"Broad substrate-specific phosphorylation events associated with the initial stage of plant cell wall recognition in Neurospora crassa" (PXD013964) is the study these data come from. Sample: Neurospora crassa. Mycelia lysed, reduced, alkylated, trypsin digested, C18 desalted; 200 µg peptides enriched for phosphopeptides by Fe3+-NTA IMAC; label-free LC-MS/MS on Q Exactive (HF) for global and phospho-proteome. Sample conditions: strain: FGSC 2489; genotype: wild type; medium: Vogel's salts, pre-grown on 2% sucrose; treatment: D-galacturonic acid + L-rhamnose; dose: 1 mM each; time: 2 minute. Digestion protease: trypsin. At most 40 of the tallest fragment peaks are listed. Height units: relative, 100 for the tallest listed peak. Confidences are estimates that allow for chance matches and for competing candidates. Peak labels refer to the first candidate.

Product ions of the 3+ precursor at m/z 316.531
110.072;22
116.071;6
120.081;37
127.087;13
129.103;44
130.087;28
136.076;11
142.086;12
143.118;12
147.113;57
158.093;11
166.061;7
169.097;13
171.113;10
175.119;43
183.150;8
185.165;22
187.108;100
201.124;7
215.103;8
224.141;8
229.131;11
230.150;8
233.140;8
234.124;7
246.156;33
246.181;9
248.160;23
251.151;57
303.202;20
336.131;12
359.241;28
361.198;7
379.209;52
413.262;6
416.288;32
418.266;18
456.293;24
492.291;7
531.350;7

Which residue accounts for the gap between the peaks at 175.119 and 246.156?
The spacing of 71.037 matches alanine (A), whose residue mass is 71.037.

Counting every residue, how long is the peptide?
Number of residues: 8.

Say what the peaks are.
175.12 y1 +R | 246.16 y2 +A | 359.24 y3 +L | 456.29 y4 +P | 251.15 b2 +LH | 379.21 b3 +Q | 492.29 b4 +L | 158.09 y1-NH3 | 229.13 y2-NH3 | 233.14 b2-H2O | 361.20 b3-H2O | 110.07 imm(H)

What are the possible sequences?
LHQLPLAR
Confidence in the match: 0.99
Alternatives: none in contention

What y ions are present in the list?
y1, y2, y3 and y4.

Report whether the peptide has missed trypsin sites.
None were missed.

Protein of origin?
CCAAT-binding transcription factor subunit AAB-1 (aab-1, U9W323), residues 85 to 92.

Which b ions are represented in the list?
b2, b3 and b4.